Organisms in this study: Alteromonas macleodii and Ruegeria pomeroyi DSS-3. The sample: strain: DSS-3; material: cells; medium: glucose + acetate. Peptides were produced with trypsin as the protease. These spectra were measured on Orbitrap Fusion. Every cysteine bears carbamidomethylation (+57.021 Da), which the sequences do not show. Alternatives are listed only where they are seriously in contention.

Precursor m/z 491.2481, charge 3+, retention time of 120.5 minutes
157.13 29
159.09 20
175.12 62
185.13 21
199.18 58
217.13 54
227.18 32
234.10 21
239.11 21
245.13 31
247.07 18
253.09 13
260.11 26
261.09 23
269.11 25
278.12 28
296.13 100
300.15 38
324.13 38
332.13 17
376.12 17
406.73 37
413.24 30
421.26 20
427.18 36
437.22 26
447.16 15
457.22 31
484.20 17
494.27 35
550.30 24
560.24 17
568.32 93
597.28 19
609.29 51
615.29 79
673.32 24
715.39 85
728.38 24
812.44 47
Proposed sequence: LLADMEALGTHMGL, 90%
Modified residues: none
Calculated monoisotopic mass: 1470.7211 Da
Precursor error: +0.9 ppm
Explained intensity: 39%
Bonds covered: 6 of 13
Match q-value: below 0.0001
Taxon: Ruegeria pomeroyi
Neutral mass: 1470.722 Da
Order not shown by the fragments: A3-D4, M5-E6, G9-T10, H11-L14
Fragment annotation:
a2 199.18
b2 227.18
int GTH-H2O 278.12
int GTH 296.13
int LAD 300.15
int MEA 332.13
int DME 376.12
b4 413.24
int GTHM 427.18
int ADME 447.16
y4 457.22
y6-H2O 597.28
y6 615.29
b6 673.32
y7 728.38